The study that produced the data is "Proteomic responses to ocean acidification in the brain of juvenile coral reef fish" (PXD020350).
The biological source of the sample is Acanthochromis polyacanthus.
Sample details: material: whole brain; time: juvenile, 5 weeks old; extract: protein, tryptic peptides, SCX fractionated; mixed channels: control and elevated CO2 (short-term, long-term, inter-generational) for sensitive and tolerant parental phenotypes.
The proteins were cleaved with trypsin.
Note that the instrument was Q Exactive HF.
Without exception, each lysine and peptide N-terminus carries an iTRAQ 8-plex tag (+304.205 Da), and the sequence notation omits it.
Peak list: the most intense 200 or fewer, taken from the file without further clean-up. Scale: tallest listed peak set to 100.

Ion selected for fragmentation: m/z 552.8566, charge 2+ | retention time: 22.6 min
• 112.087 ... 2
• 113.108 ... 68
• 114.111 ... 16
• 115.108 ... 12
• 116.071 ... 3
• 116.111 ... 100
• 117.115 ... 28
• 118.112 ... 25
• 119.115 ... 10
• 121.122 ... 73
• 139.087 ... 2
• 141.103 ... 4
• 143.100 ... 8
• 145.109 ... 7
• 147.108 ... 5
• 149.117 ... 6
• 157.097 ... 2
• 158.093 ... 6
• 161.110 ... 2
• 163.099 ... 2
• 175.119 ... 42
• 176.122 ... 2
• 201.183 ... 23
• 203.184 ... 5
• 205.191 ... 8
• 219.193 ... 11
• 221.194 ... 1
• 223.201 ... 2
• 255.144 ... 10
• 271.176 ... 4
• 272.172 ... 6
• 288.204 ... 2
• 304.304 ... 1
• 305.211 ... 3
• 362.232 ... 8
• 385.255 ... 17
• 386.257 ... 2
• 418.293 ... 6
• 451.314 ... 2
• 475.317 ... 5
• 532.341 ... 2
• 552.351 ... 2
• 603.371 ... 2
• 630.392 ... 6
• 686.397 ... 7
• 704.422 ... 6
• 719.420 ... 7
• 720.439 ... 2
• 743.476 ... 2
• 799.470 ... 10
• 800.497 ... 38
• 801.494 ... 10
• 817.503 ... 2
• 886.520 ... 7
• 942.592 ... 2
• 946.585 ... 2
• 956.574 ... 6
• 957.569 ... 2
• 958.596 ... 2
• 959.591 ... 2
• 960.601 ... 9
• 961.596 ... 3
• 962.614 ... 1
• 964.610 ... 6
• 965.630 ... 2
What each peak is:
mz,ion
175.119,y1 +R
288.204,y2 +L
630.392,y6
743.476,y7 +L
362.232,b1 +G
475.317,b2 +L
532.341,b3 +G
603.371,b4 +A
704.422,b5 +T
817.503,b6 +L
158.093,y1-NH3
271.176,y2-NH3
112.087,R-NH3 immonium
305.211,cleaved tag
113.108,reporter ion
114.111,reporter ion
115.108,reporter ion
116.111,reporter ion
117.115,reporter ion
118.112,reporter ion
119.115,reporter ion
121.122,reporter ion
176.122,y1 isotope
Call: GLGATLLR [99%]
Molecular formula: C42[13C]7H89N14[15N]O13 | Explained intensity: 63% | Backbone bonds with an ion: 7 of 7 | Protein's organism: Acanthochromis polyacanthus | Neutral mass: 1103.699 Da | Order not shown by the fragments: none